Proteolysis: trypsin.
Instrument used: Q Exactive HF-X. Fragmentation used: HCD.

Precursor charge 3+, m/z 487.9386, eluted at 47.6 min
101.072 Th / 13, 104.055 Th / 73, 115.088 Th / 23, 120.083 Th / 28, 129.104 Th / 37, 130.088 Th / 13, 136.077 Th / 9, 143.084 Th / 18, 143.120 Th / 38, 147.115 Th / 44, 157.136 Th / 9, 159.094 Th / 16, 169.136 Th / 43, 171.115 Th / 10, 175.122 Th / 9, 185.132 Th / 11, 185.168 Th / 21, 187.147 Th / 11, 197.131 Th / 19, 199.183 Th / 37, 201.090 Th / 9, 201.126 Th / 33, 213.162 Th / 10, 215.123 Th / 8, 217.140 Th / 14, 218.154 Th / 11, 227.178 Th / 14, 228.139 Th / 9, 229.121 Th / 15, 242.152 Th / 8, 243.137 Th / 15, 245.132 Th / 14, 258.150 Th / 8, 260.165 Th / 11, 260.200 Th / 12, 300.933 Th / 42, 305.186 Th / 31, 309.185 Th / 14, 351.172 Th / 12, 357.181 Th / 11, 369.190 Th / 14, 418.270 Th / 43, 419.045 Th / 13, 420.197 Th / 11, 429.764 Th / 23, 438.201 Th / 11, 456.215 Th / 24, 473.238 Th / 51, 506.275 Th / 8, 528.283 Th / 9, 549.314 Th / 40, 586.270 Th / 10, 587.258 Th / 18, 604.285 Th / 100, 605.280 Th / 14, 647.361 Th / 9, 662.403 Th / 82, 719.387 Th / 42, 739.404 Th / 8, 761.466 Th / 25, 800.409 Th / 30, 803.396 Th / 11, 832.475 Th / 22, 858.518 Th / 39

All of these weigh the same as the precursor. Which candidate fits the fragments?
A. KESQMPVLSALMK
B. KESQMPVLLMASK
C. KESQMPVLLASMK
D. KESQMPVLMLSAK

D - KESQMPVLMLSAK. Matched b and y ions by option: 10 for A, 11 for B, 10 for C and 13 for D.

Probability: 99%
Peak identities: y(1) 147.115, y(2) 218.154, y(3) 305.186, y(4) 418.270, y(5) 549.314, y(6) 662.403, y(7) 761.466, y(8) 858.518, y(8) 2+ 429.764, b(2) 258.150, b(4) 473.238, b(5) 604.285, b(6) 2+ 351.172, b(7) 800.409, y(1)-H2O 129.104, y(1)-NH3 130.088, y(2)-NH3 201.126, b(4)-NH3 456.215, b(5)-H2O 586.270, b(5)-NH3 587.258, internal PV-CO 169.136, internal VL-CO 185.168, internal PV 197.131, internal VL 213.162, imm Q 101.072, imm M 104.055